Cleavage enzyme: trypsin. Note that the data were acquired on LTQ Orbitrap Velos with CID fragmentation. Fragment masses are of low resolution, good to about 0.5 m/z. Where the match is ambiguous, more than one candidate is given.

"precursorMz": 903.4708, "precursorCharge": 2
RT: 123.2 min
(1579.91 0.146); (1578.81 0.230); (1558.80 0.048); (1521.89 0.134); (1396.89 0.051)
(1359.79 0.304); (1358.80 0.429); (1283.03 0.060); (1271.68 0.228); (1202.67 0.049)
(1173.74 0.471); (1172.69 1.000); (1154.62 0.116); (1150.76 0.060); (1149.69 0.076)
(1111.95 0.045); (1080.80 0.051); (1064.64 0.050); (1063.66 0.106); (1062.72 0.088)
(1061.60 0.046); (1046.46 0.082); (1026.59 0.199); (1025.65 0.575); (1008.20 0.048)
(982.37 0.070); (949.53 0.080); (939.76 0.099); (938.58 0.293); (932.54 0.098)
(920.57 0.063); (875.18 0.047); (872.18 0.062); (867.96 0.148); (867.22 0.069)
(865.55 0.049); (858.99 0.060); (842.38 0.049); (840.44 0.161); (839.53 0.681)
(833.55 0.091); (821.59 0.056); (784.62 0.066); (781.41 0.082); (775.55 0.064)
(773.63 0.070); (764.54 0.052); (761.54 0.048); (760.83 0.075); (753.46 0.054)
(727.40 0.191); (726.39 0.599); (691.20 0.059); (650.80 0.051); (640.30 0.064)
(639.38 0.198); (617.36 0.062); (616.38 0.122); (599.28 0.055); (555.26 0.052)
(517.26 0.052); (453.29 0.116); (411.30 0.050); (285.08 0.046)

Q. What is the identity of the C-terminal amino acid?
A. Lysine, i.e. K.

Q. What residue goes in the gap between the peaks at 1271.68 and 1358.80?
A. Observed difference: 87.12. Matching residue: serine (S). Residue mass: 87.03.

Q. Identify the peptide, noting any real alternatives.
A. NLGYSVFSVLSDLYTK
Confidence in the match: 0.99
Lower-ranked matches: n/a

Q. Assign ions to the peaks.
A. y3 (411.30), y5 (639.38), y6 (726.39), y7 (839.53), y8 (938.58), y9 (1025.65), y10 (1172.69), y11 (1271.68), y12 (1358.80), y13 (1521.89), y13 2+ (761.54), y14 (1578.81), b3 (285.08), b7 (781.41), b14 (1558.80), y7-H2O (821.59), y8-H2O (920.57), y10-H2O (1154.62), b5-H2O (517.26), b6-H2O (616.38), b7-NH3 (764.54), b9-H2O (949.53), b10-H2O (1062.72), b10-NH3 (1063.66), b11-H2O (1149.69), a7 (753.46), y5 M+1 (640.30), y6 M+1 (727.40), y7 M+1 (840.44), y8 M+1 (939.76), y9 M+1 (1026.59), b10-NH3 M+1 (1064.64), y10 M+1 (1173.74), y12 M+1 (1359.79), y14 M+1 (1579.91)

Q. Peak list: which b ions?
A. b3, b7 and b14.

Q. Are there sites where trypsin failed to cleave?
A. Count: 0.

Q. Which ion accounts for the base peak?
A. Ion y10 is the peak at m/z 1172.69: the last 10 residues (FSVLSDLYTK), charge 1+.

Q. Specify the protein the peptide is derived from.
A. ABC transporter substrate-binding protein PnrA-like domain-containing protein (mhp623, Q5ZZT4, Mesomycoplasma hyopneumoniae), residues 339 to 354.